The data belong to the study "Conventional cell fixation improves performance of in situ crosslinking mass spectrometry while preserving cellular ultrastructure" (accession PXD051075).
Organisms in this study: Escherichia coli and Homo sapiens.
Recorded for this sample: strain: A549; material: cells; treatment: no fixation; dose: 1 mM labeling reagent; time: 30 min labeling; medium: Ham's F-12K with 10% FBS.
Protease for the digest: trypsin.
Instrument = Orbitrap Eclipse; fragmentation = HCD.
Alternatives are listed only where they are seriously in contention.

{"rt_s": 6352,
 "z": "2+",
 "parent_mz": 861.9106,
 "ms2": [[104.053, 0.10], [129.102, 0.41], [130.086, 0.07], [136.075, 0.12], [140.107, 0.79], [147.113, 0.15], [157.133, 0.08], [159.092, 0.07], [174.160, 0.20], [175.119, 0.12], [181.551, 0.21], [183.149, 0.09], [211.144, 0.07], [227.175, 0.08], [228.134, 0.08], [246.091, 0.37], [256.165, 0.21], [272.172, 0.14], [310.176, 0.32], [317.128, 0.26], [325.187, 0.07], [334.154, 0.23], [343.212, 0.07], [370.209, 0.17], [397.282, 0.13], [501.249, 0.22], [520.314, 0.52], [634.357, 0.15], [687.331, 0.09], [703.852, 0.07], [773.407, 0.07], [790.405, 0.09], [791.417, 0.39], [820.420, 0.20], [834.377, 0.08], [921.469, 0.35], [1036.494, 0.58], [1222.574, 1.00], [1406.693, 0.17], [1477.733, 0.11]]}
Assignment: MNAK[Propionyl]WDTGENPIYK
Assignment confidence: 0.90
Chemical formula: C77H115N19O24S; Calculated monoisotopic mass: 1721.8083 Da; Intensity explained: 68%; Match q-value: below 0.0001; Source protein: Integrin beta-1 (ITGB1, P05556); Protein positions: 771-784; Residues the ladder does not order: M1-N2, G8-E9, P11-I12
Labelled peaks: imm(M) = 104.05, y1-H2O = 129.10, y1-NH3 = 130.09, imm(Y) = 136.08, y1 = 147.11, imm(W) = 159.09, internal PI-CO = 183.15, internal PI = 211.14, b2 = 246.09, internal AK[Propionyl] = 256.17, y2 = 310.18, b3 = 317.13, internal NPI = 325.19, internal NAK[Propionyl] = 370.21, b4 = 501.25, y4 = 520.31, y5 = 634.36, b5 = 687.33, y11^2+ = 703.85, y7 = 820.42, y8 = 921.47, y9 = 1036.49, y10 = 1222.57, y11 = 1406.69, y12 = 1477.73